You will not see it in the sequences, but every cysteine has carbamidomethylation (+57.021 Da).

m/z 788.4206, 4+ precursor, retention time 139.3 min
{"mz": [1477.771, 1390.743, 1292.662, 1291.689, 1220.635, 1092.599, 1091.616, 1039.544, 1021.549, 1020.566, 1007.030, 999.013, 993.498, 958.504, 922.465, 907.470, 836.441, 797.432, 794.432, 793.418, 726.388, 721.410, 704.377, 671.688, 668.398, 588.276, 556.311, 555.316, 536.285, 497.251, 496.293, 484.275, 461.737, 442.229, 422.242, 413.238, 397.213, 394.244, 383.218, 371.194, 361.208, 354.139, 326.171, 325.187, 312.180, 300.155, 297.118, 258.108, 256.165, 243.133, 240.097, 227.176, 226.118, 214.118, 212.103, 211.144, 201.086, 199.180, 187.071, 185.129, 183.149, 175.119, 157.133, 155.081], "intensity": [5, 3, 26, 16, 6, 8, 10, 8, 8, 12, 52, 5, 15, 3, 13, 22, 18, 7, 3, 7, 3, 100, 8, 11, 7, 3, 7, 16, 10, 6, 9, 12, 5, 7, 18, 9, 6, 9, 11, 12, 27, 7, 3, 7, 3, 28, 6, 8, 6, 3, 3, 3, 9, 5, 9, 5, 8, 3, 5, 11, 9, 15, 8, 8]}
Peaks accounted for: internal PG at 155.081, internal LA-CO at 157.133, y1 at 175.119, internal PI-CO at 183.149, internal LA at 185.129, b2 at 187.071, internal LL-CO at 199.180, internal AE at 201.086, internal PI at 211.144, internal PGG at 212.103, internal GGV at 214.118, internal PQ at 226.118, internal LL at 227.176, internal EQ-H2O at 240.097, internal LE at 243.133, internal LAA at 256.165, internal EQ at 258.108, b3 at 300.155, y2 at 312.180, internal PIN at 325.187, y6^2 at 361.208, internal LEQ at 371.194, y3 at 383.218, b4 at 413.238, internal PGGPI at 422.242, internal ALEQ at 442.229, b5 at 484.275, y4 at 496.293, internal PGGPIN at 536.285, b6 at 555.316, b7 at 668.398, y20^3 at 671.688, y6-NH3 at 704.377, y6 at 721.410, b8 at 797.432, y7 at 836.441, y8 at 907.470, y19^2 at 958.504, y20^2 at 1007.030, y9 at 1020.566, b11-H2O at 1021.549, b11 at 1039.544, y11 at 1220.635, y12 at 1291.689, b14 at 1292.662, y13 at 1390.743, y14 at 1477.771
Top hit: ADLLAALEQGGVPGGPINSVAEALADPQIAHR
Match confidence: high, 99%
Mods: none | Molecular formula: C137H224N40O45 | Calculated mass: 3149.6469 Da | Error: +2.0 ppm | Intensity explained: 84% | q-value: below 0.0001 | Protein match: CAIB/BAIF family protein (SPO0820, Q5LV82) | Position in protein: 303-334 | Species: Ruegeria pomeroyi | Stretches of unproven order: A1-D2, Q9-G11, G15-N18, E22-A23, P27-Q28

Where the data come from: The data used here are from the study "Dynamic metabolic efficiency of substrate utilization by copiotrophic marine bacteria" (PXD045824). The study's record names Alteromonas macleodii and Ruegeria pomeroyi DSS-3. Sample details: strain: DSS-3; material: cells; medium: acetate. The peptides result from digestion with trypsin. Instrument of acquisition: Orbitrap Fusion.